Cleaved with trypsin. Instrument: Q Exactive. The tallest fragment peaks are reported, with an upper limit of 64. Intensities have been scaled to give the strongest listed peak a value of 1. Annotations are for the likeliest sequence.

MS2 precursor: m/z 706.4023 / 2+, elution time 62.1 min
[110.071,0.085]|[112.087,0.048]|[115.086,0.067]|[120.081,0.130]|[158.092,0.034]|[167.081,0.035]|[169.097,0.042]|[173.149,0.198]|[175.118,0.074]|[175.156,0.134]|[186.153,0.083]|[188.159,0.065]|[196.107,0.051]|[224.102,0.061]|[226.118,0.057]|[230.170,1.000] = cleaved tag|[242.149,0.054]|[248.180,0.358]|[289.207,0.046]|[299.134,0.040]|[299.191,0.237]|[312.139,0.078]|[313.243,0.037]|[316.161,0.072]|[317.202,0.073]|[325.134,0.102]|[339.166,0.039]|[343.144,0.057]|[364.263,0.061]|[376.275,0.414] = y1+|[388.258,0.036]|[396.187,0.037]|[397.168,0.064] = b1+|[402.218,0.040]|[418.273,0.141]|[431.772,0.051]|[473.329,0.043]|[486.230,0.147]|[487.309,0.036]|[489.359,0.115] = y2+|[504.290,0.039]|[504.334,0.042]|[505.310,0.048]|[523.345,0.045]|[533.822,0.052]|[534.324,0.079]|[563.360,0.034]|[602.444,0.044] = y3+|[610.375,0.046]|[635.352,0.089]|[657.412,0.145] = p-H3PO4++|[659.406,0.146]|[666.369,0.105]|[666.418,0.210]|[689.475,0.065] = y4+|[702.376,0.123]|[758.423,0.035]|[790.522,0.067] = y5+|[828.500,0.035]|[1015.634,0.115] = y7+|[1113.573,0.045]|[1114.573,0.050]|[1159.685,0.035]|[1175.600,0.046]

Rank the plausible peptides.
[+229.1629]-S[+79.9663]PQTSILK[+229.1629] (0.99)